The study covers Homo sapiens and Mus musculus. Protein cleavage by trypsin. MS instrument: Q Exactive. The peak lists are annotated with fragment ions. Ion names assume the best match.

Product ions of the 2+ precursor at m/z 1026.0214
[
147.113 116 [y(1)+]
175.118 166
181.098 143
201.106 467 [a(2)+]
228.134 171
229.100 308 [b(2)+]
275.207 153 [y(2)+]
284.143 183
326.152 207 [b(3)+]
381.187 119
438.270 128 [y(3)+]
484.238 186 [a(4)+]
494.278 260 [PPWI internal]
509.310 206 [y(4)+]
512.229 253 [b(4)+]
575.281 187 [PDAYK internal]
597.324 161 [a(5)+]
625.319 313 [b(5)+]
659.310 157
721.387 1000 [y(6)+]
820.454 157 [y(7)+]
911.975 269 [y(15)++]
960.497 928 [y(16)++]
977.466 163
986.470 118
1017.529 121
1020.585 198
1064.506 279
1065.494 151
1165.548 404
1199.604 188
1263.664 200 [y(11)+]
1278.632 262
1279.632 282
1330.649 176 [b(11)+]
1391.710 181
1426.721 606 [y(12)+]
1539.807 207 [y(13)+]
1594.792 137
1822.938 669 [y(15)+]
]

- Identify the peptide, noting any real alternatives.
  MPPWIYNESLVPDAYKK [99%]

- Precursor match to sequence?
  The error is +2.4 ppm relative to the theoretical m/z of 1026.0190.